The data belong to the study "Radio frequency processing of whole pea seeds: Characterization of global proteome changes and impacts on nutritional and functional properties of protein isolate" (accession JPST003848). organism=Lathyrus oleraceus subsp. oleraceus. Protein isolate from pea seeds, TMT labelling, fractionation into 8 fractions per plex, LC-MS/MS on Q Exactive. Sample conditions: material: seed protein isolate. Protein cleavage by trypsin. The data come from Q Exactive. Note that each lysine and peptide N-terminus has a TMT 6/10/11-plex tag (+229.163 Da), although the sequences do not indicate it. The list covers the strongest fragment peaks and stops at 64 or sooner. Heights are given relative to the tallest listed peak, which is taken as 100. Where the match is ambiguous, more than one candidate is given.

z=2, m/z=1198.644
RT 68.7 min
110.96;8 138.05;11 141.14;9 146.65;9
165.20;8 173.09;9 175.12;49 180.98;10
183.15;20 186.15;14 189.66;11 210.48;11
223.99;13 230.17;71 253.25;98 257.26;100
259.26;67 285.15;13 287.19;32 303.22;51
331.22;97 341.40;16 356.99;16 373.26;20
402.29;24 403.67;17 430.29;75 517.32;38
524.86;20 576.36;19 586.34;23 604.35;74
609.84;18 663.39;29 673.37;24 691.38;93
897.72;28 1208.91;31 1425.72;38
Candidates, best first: {"TVSSSPIASGQAFNIGNYVVR": "probable"}
Modifications: only the fixed ones
Theoretical neutral mass: 2395.2699 Da
Organism: Pisum sativum
Order not fixed by the main ion series: P6-Y18
Peak assignments: 175.12 y1; 373.26 y3; 331.22 b1; 430.29 b2; 517.32 b3; 604.35 b4; 691.38 b5; 586.34 b4-18; 673.37 b5-18; 303.22 a1; 402.29 a2; 576.36 a4; 663.39 a5; 230.17 whole tag